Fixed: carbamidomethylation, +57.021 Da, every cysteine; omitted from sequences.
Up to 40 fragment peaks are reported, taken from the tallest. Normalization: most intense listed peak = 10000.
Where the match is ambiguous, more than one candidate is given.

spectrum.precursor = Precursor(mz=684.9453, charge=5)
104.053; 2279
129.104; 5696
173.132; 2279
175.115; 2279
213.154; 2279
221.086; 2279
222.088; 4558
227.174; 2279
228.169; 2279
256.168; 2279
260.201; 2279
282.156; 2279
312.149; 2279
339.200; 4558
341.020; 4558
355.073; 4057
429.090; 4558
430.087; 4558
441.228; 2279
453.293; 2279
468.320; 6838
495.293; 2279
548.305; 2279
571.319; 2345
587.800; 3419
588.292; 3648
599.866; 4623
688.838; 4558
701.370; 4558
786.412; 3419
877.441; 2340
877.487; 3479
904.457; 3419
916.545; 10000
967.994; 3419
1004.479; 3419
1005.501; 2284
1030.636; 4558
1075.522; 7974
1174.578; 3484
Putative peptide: AAILVVSDDKKDTPSTSGMQTTVATSDLFEHR, 0.90
Modified residues: none
Elemental formula: C145H238N40O53S
Theoretical neutral mass: 3419.6879 Da
Precursor mass error: +0.7 ppm
Backbone bonds with an ion: 9 of 31
Precursor neutral mass: 3419.690 Da
Residues the ladder does not order: A1-I3, L4-V5, V6-Q20, T25-D27, E30-R32
Marked peaks:
* 441.228 = y3
* 588.292 = y4
* 701.370 = y5
* 1004.479 = y8
* 1075.522 = y9
* 1174.578 = y10
* 587.800 = y10++
* 688.838 = y12++
* 256.168 = b3
* 468.320 = b5
* 228.169 = a3
* 104.053 = Imm-M

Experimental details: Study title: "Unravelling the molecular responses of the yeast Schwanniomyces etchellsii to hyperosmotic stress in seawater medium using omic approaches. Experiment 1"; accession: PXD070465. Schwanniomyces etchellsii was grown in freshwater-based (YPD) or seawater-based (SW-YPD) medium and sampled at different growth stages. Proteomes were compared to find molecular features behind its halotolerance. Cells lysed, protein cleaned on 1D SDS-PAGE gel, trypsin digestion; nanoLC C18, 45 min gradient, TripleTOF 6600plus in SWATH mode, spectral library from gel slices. Sample conditions: organism: Schwanniomyces etchellsii; strain: CECT 11406; material: yeast cells. Enzyme: trypsin. Acquisition instrument: TripleTOF 6600+.